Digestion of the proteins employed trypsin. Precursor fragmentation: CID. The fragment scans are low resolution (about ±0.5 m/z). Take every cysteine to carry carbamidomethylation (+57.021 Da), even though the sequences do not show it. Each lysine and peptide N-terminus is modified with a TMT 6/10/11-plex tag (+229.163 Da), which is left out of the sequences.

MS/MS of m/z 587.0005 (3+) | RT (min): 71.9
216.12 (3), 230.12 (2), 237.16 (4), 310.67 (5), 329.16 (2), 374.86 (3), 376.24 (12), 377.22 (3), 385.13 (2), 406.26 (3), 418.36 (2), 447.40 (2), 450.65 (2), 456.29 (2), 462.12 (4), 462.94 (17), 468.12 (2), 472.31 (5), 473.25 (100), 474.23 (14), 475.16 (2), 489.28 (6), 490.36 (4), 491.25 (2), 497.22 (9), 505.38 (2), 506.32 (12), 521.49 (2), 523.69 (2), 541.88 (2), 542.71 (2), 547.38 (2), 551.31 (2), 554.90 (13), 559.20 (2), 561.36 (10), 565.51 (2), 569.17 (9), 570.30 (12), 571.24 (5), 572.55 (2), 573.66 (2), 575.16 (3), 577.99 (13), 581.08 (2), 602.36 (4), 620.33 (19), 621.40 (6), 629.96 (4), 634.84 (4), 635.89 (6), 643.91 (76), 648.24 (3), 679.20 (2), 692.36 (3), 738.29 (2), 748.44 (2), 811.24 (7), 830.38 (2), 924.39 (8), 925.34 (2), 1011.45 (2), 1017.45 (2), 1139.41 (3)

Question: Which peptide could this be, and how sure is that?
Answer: SVMTYLSQFPK - 0.99

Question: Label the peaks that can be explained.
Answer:
y1+: 376.24
y2+: 473.25
y2++: 237.16
y3+: 620.33
y3++: 310.67
y4++: 374.86
b4+: 648.24
b5+: 811.24
b5++: 406.26
b6+: 924.39
b6++: 462.94
b7+: 1011.45
b7++: 506.32
b8+: 1139.41
b8++: 570.30
b9++: 643.91
b10++: 692.36
y2-NH3+: 456.29
y3-H2O+: 602.36
b7-H2O++: 497.22
b8-H2O++: 561.36
b9-H2O++: 634.84
y1+ iso1: 377.22
y2+ iso1: 474.23
y3+ iso1: 621.40
b6+ iso1: 925.34

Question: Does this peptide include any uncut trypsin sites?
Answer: None.